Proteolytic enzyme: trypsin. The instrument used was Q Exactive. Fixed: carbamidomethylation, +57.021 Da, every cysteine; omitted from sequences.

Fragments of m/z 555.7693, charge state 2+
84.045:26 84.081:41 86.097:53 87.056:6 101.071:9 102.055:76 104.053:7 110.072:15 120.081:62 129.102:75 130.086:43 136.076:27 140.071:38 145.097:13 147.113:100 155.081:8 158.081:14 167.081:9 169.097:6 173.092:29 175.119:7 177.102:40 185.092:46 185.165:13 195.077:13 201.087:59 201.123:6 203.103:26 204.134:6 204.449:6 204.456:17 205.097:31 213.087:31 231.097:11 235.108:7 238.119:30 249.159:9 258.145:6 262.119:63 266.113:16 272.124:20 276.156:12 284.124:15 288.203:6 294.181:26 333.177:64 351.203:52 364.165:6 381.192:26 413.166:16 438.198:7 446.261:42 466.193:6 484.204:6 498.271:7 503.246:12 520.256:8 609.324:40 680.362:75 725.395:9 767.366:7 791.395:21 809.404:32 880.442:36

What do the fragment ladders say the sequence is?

The neutral mass is 1109.524 Da for the 2+ precursor at m/z 555.7693.

y ions, from the C-terminus, starting at water plus a proton (19.018):
y1 147.113: +128.095 = K
y2 276.156: +129.043 = E
y3 333.177: +57.021 = G
y4 446.261: +113.084 = L/I
y5 609.324: +163.063 = Y
y6 680.362: +71.038 = A
y7 809.404: +129.042 = E
y8 880.442: +71.038 = A
What remains between the final y ion and the whole peptide (MH+)? 230.09 = tentatively E + T, or M + V, order unknown

Result: (230.09 Da)AEAYLGEK, incomplete where a mass is shown. Leu and Ile weigh the same, so both are written L.

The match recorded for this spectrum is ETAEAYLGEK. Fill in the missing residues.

The gap of 230.09 is ET, calculated 230.090.
Calculated mass 1109.524 Da; observed 1109.524 Da.

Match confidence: near certain
What each peak is:
ion	m/z
y1 +K	147.113
y2 +E	276.156
y3 +G	333.177
y4 +L	446.261
y5 +Y	609.324
y6 +A	680.362
y7 +E	809.404
y8 +A	880.442
b2 +ET	231.097
y1-H2O	129.102
y1-NH3	130.086
y2-H2O	258.145
y7-H2O	791.395
b2-H2O	213.087
b3-H2O	284.124
b4-H2O	413.166
b5-H2O	484.204
a1	102.055
a2	203.103
internal-TA-CO	145.097
internal-TA-H2O	155.081
internal-TA	173.092
internal-AE	201.087
internal-AY	235.108
internal-AEA	272.124
immonium E-H2O	84.045
immonium K-NH3	84.081
immonium L/I	86.097
immonium Y	136.076